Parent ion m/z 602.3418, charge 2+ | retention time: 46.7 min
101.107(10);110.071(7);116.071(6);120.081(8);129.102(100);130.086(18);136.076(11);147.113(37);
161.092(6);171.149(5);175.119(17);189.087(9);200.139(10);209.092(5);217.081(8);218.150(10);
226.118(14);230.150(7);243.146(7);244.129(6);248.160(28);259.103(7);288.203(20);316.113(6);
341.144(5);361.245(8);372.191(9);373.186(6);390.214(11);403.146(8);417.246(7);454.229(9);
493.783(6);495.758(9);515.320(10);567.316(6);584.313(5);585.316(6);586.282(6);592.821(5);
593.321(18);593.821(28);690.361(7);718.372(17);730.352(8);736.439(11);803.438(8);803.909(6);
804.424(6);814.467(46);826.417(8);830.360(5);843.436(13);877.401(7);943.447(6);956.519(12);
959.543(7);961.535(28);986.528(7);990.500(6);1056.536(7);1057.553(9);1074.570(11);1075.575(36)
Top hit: KNFPNEIITK (prob. 99%)
Mods: none | Formula: C55H90N14O16 | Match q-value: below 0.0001 | Neutral mass: 1202.669 Da
Assigned peaks: 101.11: a1, 120.08: imm(F), 129.10: y1-H2O, 130.09: y1-NH3, 147.11: y1, 226.12: b2-NH3, 230.15: y2-H2O, 243.15: b2, 248.16: y2, 341.14: int PNE, 361.25: y3, 373.19: b3-NH3, 390.21: b3, 454.23: int PNEI, 567.32: int PNEII, 593.82: precursor-NH3^2+, 730.35: b6, 814.47: y7, 843.44: b7, 956.52: b8, 961.54: y8, 1075.58: y9

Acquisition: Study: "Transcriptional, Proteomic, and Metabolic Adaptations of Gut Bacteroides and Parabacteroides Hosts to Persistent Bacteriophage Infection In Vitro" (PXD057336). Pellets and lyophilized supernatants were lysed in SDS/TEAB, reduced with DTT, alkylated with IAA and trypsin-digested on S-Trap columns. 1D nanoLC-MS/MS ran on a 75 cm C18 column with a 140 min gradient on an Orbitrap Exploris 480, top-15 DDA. Digestion: trypsin. Mass spectrometer: Orbitrap Exploris 480. Fragmentation method: HCD.